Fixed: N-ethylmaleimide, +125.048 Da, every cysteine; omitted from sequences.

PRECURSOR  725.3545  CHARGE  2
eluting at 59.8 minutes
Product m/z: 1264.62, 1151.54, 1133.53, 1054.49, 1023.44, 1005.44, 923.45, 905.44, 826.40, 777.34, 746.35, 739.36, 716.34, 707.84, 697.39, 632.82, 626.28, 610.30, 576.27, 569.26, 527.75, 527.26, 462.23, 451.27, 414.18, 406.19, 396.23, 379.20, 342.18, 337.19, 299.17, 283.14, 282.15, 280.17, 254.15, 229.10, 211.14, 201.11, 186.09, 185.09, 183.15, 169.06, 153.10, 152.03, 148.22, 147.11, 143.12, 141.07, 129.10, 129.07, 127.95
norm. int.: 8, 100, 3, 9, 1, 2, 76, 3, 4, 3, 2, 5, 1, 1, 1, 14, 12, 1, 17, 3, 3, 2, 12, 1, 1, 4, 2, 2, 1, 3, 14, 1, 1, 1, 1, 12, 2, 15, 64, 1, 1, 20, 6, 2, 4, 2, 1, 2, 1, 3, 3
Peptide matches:
1. GQLPMPSIGYGSN(deam)K: 95%
Modifications: deamidation on N13 | Elemental formula: C63H100N16O21S | Monoisotopic mass: 1448.6970 Da | Error: -1.7 ppm | Explained intensity: 91% | Bonds covered: 10 of 13 | Observed mass: 1448.694 Da | Order not shown by the fragments: G1-Q2, G11-N13
Fragment ions:
y1-H2O: 129.10
y1: 147.11
b2-NH3: 169.06
internal-LP-CO: 183.15
internal-PS: 185.09
b2: 186.09
internal-PM-CO: 201.11
internal-LP: 211.14
internal-PM: 229.10
b3-NH3: 282.15
b3: 299.17
internal-LPM: 342.18
b4-NH3: 379.20
b4: 396.23
y4: 406.19
y9²⁺: 462.23
b5: 527.26
y10²⁺: 527.75
y5: 569.26
y11²⁺: 576.27
y6: 626.28
y12²⁺: 632.82
y7: 739.36
y8: 826.40
y9-H2O: 905.44
y9: 923.45
y10: 1054.49
y11-H2O: 1133.53
y11: 1151.54
y12: 1264.62

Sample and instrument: Species listed for the study: Yarrowia lipolytica and Rhodotorula toruloides. Recorded for this sample: strain: IFO0880; material: cells; method: label-free data-dependent acquisition, Orbitrap Fusion Lumos. The proteins underwent trypsin digestion. Ion dissociation was performed by HCD.